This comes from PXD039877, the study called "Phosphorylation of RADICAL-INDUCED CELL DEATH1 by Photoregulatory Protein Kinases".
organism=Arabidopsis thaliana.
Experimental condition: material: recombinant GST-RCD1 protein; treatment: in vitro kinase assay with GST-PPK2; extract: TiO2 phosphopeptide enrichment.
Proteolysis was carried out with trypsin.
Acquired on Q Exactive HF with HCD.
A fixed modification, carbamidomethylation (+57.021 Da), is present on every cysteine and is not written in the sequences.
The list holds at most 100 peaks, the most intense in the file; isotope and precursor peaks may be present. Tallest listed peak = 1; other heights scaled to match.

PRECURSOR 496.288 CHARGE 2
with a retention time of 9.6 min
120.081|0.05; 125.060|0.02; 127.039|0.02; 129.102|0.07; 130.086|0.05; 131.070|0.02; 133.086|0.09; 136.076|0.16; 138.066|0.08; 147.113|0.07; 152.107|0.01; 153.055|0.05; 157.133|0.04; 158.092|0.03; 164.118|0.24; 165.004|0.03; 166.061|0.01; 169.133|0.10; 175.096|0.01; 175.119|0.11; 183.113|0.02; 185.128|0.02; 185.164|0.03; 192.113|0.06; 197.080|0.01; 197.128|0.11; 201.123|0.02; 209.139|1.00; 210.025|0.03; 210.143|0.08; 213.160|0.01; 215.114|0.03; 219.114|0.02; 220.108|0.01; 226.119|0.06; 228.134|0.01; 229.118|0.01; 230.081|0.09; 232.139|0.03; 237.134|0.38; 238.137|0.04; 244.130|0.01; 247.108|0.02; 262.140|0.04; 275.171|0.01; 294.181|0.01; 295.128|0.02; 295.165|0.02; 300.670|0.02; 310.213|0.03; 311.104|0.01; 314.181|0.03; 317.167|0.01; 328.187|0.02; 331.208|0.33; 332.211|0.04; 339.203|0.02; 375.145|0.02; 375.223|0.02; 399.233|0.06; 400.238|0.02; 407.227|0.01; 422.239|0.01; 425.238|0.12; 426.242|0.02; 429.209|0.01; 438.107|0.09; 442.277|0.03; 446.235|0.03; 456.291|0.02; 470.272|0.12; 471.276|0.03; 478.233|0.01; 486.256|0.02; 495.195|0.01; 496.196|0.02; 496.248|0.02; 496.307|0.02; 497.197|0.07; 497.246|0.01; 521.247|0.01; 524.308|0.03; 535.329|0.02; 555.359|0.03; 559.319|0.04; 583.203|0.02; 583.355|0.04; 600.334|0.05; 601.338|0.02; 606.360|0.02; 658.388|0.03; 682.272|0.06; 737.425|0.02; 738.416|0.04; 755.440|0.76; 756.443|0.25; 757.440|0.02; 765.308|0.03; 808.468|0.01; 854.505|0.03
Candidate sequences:
* HVPVLDVGR, probability 99%
Mods: none; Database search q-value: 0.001; Precursor neutral mass: 990.561 Da; Specificity: one end was not made by the enzyme; Order not fixed by the main ion series: none
Annotation: y1 = 175.119, y2 = 232.139, y3 = 331.208, y4 = 446.235, y5 = 559.319, y6 = 658.388, y7 = 755.440, y8 = 854.505, b2 = 237.134, y1-NH3 = 158.092, y2-NH3 = 215.114, y3-NH3 = 314.181, y4-NH3 = 429.209, y7-H2O = 737.425, y7-NH3 = 738.416, a2 = 209.139, int VP-CO = 169.133, int VL-CO = 185.164, int VP = 197.128, int LD-CO = 201.123, int VL = 213.160, int LD = 229.118, int PVL = 310.213, int VLD = 328.187, int PVLD = 425.238, int PVLDV = 524.308, a2 isotope = 210.143, b2 isotope = 238.137, y3 isotope = 332.211, int PVLD isotope = 426.242, y7 isotope = 756.443, y7 2nd isotope = 757.440